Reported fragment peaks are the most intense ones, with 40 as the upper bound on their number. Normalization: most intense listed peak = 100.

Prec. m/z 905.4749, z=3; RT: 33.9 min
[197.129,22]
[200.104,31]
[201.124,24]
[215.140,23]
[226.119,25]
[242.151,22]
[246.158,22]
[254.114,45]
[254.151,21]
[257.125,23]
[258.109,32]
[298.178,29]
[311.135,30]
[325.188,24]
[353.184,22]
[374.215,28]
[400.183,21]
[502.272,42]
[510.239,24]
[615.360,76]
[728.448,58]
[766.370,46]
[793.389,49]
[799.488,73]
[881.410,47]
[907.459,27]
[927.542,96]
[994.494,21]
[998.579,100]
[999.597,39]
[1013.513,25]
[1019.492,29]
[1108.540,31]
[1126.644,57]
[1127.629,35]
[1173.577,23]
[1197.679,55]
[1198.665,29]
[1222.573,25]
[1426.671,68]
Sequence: not identified
Measured neutral mass: 2713.403 Da

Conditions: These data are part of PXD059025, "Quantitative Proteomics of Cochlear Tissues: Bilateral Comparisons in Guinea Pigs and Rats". The study covers Rattus norvegicus and Cavia porcellus. Sample details: run type: fraction series; material: cochlea (whole tissue); health: healthy; extract: SDS-PAGE in-gel trypsin digest; fraction: gel slice 2. Peptides were generated by digestion with trypsin. Setup: Q Exactive, HCD.